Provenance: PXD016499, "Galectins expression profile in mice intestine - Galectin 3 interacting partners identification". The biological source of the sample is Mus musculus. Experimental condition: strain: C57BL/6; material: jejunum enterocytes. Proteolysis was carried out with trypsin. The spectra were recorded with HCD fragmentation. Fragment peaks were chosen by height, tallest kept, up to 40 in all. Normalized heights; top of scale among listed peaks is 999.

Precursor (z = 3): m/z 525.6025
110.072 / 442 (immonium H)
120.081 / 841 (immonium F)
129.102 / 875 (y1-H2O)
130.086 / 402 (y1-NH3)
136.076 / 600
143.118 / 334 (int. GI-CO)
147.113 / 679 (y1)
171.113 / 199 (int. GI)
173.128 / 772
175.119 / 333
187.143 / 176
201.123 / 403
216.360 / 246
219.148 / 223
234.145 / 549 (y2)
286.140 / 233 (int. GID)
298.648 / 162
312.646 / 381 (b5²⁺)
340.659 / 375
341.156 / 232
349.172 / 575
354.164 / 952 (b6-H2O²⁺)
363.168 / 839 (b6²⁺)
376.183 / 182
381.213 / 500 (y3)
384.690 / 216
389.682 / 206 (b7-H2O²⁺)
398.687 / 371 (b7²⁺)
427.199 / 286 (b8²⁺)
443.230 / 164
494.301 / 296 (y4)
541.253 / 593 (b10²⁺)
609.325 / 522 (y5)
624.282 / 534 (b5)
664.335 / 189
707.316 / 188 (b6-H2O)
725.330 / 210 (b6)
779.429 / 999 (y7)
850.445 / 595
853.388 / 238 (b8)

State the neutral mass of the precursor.
The m/z less the proton mass (1.00728), all multiplied by 3, is 1573.786 Da.

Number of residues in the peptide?
Its length is 14 residues.

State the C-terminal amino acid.
Lysine, symbol K.

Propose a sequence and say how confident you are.
1. HRESNTAGIDIFSK (prob. 0.99)

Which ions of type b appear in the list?
b5, b6, b7, b8 and b10.

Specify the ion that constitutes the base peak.
The ion y7 accounts for m/z 779.429: the last 7 residues (GIDIFSK), charge 1+.

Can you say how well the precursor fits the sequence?
+0.5 ppm, based on a calculated m/z of 525.6022.